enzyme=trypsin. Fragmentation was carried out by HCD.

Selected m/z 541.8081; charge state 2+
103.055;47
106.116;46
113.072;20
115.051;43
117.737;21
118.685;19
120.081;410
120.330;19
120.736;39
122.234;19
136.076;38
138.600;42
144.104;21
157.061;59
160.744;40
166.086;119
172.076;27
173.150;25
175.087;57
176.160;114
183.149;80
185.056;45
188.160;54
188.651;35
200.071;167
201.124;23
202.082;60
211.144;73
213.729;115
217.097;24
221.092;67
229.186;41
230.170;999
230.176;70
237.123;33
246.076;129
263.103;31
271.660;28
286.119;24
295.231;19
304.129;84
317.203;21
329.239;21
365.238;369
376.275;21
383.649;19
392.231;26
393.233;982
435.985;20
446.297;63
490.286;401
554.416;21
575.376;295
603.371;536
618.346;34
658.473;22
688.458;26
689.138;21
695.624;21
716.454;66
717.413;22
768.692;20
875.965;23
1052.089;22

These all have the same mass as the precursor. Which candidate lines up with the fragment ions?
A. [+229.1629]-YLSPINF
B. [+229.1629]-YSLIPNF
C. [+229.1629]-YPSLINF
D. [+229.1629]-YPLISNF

Option D, [+229.1629]-YPLISNF.

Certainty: 0.85
Matched peaks: 120.081 F immonium, 136.076 Y immonium, 166.086 y1, 183.149 int(PL-CO), 201.124 int(IS), 202.082 int(SN), 211.144 int(PL), 230.170 intact tag, 263.103 y2-NH3, 365.238 a1, 393.233 b1, 490.286 b2, 575.376 a3, 603.371 b3, 688.458 a4, 716.454 b4